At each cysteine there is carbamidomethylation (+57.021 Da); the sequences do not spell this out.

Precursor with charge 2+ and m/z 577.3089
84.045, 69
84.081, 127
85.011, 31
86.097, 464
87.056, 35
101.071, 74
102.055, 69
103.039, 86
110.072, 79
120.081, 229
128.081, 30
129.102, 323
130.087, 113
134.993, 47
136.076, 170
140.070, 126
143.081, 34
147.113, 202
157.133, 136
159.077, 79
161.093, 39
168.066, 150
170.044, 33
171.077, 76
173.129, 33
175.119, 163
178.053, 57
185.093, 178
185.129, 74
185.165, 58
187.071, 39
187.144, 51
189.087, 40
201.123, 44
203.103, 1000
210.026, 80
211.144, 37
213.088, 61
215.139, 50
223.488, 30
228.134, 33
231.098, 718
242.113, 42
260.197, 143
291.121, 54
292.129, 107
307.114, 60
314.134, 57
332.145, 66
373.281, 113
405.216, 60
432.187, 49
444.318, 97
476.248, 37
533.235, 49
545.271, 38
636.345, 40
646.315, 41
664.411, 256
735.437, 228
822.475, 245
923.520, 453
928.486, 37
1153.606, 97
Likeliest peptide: TETSAGYALLK, probability 0.99
Mods: none
Elemental formula: C51H84N12O18
Calculated monoisotopic mass: 1152.6027 Da
Precursor error: +0.5 ppm
Bond coverage: 7 of 10
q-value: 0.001
From protein: Nucleolar protein 58 (NOP58, Q12499)
Residues: 6-16
Taxon: Saccharomyces cerevisiae
Neutral mass: 1152.603 Da
Termini: one end was not made by the enzyme
Residues whose order the peaks leave open: T1-E2, A5-Y7
Ions assigned:
- immonium E-H2O, 84.045
- immonium K-NH3, 84.081
- immonium L/I, 86.097
- immonium E, 102.055
- y1-H2O, 129.102
- y1-NH3, 130.087
- immonium Y, 136.076
- y1, 147.113
- int(AL-CO), 157.133
- int(SA), 159.077
- int(TS-CO), 161.093
- int(TS-H2O), 171.077
- int(AL), 185.129
- int(TS), 189.087
- a2, 203.103
- b2-H2O, 213.088
- b2, 231.098
- y2, 260.197
- int(AGY), 292.129
- b3-H2O, 314.134
- b3, 332.145
- y3, 373.281
- int(GYAL), 405.216
- y4, 444.318
- y7, 735.437
- y8, 822.475
- y9, 923.520
- prec, 1153.606

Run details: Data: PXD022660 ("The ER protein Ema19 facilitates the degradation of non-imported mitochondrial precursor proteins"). Species in the dataset: Chlamydomonas reinhardtii and Saccharomyces cerevisiae. The study asks how the ER membrane protein Ema19 affects the fate of mitochondrial precursor proteins that fail to be imported in yeast. Conditions of this sample: material: cell lysate; medium: full medium with 2% glucose; extract: GFP-Trap co-immunoprecipitation, on-bead tryptic digest. Protease for the digest: trypsin. Spectrometer: Q Exactive HF. These are deconvoluted peaks, so an ion of higher charge, the precursor included, can appear at its 1+ m/z.